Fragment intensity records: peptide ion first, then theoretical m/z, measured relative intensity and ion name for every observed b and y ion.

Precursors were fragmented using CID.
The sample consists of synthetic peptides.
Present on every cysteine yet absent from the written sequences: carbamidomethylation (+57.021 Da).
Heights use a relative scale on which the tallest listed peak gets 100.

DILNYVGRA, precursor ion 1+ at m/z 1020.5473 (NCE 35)
456.25[2.0] = b4+
565.31[3.0] = y5+
619.31[9.0] = b5+
679.35[2.0] = y6+
718.38[2.0] = b6+
775.40[2.0] = b7+
792.44[4.0] = y7+
905.52[100.0] = y8+
931.50[16.0] = b8+

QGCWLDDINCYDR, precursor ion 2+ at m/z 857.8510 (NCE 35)
290.15[4.0] = y2+
346.12[5.0] = b3+
453.21[12.0] = y3+
532.20[4.0] = b4+
535.71[1.0] = y8++
613.24[27.0] = y4+
645.28[9.0] = b5+
685.30[9.0] = y10++
727.28[84.0] = y5+
760.31[12.0] = b6+
765.31[15.0] = y11++
793.82[12.0] = y12++
840.37[91.0] = y6+
875.34[4.0] = b7+
955.39[47.0] = y7+
988.42[10.0] = b8+
1070.42[100.0] = y8+
1102.46[4.0] = b9+
1183.50[38.0] = y9+
1262.49[2.0] = b10+
1369.58[18.0] = y10+
1540.58[6.0] = b12+

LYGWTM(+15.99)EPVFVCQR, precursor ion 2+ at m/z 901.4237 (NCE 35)
277.15[3.0] = b2+
303.18[5.0] = y2+
334.18[5.0] = b3+
453.24[1.0] = y7++
463.21[91.0] = y3+
520.26[9.0] = b4+
562.28[59.0] = y4+
591.28[3.0] = y9++
621.30[13.0] = b5+
641.80[14.0] = y10++
709.35[100.0] = y5+
734.84[22.0] = y11++
763.35[43.0] = y12++
768.34[12.0] = b6+
808.41[5.0] = y6+
844.88[17.0] = y13++
905.47[37.0] = y7+
994.43[3.0] = b8+
1034.51[56.0] = y8+
1093.50[46.0] = b9+
1181.54[53.0] = y9+
1240.57[28.0] = b10+
1282.59[89.0] = y10+
1339.64[55.0] = b11+
1468.67[2.0] = y11+
1499.67[4.0] = b12+
1525.69[11.0] = y12+
1627.73[5.0] = b13+

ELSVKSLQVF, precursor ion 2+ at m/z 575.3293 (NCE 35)
166.09[14.6] = y1+
243.13[9.8] = b2+
265.15[52.4] = y2+
330.17[3.7] = b3+
361.22[3.7] = y6++
393.21[24.4] = y3+
410.75[26.8] = y7++
429.23[7.3] = b4+
443.26[11.0] = b8++
454.27[3.7] = y8++
492.79[100.0] = b9++
506.30[2.4] = y4+
510.81[2.4] = y9++
557.33[39.0] = b5+
593.33[6.1] = y5+
644.36[2.4] = b6+
721.42[30.5] = y6+
757.45[15.9] = b7+
820.49[8.5] = y7+
885.50[64.6] = b8+
907.52[35.4] = y8+
984.57[39.0] = b9+